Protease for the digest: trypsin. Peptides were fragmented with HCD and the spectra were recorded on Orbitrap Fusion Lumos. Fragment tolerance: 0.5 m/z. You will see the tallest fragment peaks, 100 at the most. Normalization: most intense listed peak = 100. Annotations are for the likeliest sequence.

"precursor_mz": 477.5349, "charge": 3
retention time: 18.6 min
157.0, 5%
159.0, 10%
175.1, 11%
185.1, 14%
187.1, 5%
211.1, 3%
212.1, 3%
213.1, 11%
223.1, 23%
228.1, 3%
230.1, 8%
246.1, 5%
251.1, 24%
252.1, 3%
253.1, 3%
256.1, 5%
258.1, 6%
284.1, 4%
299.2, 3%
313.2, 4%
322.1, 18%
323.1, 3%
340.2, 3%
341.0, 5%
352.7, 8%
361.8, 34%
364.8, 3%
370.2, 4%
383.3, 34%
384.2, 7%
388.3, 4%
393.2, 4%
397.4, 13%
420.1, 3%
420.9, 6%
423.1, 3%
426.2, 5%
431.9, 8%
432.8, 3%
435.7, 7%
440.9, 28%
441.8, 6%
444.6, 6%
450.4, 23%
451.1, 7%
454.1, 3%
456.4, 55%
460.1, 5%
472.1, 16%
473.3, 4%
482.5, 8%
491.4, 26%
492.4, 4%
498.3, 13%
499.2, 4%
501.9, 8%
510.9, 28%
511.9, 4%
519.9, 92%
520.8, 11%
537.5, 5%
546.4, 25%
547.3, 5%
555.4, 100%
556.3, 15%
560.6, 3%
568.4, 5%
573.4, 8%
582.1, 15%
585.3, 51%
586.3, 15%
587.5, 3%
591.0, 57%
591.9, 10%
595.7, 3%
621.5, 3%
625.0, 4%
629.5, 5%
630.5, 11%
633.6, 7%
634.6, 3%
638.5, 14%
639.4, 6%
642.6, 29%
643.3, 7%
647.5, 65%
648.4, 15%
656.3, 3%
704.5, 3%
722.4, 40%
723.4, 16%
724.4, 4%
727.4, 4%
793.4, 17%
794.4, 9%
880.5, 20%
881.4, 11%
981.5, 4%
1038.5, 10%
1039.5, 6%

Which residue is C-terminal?
Arginine [R].

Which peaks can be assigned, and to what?
175.1 is y1 | 383.3 is y3 | 498.3 is y4 | 585.3 is y5 | 722.4 is y6 | 361.8 is y6²⁺ | 793.4 is y7 | 397.4 is y7²⁺ | 880.5 is y8 | 440.9 is y8²⁺ | 981.5 is y9 | 491.4 is y9²⁺ | 1038.5 is y10 | 519.9 is y10²⁺ | 555.4 is y11²⁺ | 591.0 is y12²⁺ | 642.6 is y13²⁺ | 251.1 is b2 | 322.1 is b3 | 393.2 is b4 | 431.9 is y8-H2O²⁺ | 510.9 is y10-H2O²⁺ | 546.4 is y11-H2O²⁺ | 223.1 is a2 | 384.2 is y3+i | 499.2 is y4+i | 586.3 is y5+i | 723.4 is y6+i | 794.4 is y7+i | 881.4 is y8+i | 1039.5 is y10+i

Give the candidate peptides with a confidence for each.
M(+15.99)CAAGTSAHSDHAR
Probability correct: 0.99
Alternative assignments: none found

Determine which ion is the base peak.
The ion at m/z 555.4 is y11²⁺, corresponding to the last 11 residues (AGTSAHSDHAR), charge 2+.

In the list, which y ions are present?
y1, y3, y4, y5, y6, y7, y8, y9, y10, y11, y12 and y13.